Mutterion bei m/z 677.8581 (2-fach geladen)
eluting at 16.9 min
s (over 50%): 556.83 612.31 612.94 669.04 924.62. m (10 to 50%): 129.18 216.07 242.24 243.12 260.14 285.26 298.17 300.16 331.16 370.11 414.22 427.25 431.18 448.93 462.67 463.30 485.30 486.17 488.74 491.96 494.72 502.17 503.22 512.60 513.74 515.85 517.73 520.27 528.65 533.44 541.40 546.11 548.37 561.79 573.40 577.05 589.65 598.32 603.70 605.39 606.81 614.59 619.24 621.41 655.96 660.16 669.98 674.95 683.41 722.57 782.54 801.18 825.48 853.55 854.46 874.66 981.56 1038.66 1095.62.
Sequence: RKEPEAAAAGGGQI
Assignment confidence: 0.99
Competing matches: none in contention
Calculated monoisotopic mass: 1353.7001 Da
Error: +1.2 ppm
Bonds covered: 8 of 13
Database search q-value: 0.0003
Neutral mass: 1353.702 Da
What each peak is:
- 129.18: a1
- 242.24: y2-H2O
- 260.14: y2
- 285.26: b2
- 414.22: b3
- 431.18: y5
- 485.30: y6-NH3
- 502.17: y6
- 573.40: y7
- 669.04: parent-H2O++
- 782.54: b7
- 853.55: b8
- 854.46: b8 13C
- 924.62: b9
- 981.56: b10
- 1038.66: b11
- 1095.62: b12

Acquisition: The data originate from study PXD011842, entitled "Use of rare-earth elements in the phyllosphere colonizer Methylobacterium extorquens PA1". The sample was taken from Methylorubrum extorquens PA1. Experimental condition: strain: PA1; material: bacterial cells. Cleaved with trypsin. Peptides were fragmented with HCD and the spectra were recorded on Orbitrap Fusion. MS2 resolution: low (0.5 m/z tolerance).